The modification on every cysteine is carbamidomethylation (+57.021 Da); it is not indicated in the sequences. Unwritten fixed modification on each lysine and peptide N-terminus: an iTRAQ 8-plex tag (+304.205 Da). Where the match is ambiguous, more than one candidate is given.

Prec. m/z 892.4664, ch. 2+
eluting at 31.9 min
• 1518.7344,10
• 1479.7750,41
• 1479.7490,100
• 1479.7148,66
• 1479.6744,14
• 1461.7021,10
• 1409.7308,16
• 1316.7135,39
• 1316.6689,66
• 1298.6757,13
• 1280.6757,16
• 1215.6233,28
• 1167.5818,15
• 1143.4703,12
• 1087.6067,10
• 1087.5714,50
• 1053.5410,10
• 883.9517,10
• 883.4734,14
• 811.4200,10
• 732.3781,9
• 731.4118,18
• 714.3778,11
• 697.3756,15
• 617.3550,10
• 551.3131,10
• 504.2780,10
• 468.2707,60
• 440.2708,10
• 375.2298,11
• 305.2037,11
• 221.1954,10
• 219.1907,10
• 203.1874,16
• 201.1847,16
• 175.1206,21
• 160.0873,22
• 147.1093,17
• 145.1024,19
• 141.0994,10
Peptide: YTQGGLENLELSR [90%]
Formula: C70[13C]7H126N21[15N]O26; Precursor error: -13.2 ppm; Bond coverage: 9 of 12; Order not fixed by the main ion series: L6-E7, L11-S12
Annotated peaks: y1 = 175.1206, y3 = 375.2298, y4 = 504.2780, y5 = 617.3550, y6 = 731.4118, y10 = 1087.5714, y11 = 1215.6233, y12 = 1316.6689, b1 = 468.2707, b3 = 697.3756, b5 = 811.4200, b7 = 1053.5410, b8 = 1167.5818, b9 = 1280.6757, b10 = 1409.7308, y6-NH3 = 714.3778, y12-H2O = 1298.6757, b2-H2O = 551.3131, a1 = 440.2708, precursor-H2O++ = 883.4734, precursor-NH3++ = 883.9517

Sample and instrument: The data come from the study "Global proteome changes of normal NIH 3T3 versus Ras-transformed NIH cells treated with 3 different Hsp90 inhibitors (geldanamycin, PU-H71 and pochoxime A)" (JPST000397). The sample material stems from Mus musculus. Sample conditions: material: cultured fibroblast cells; time: 24 h treatment; medium: DMEM with 10% fetal bovine serum; mixed in run: normal NIH-3T3 and Ras-transformed NIH-3T3 cells treated with vehicle (DMSO), geldanamycin, PU-H71 or pochoxime A. Peptides were produced with trypsin as the protease. The instrument used was TripleTOF 5600.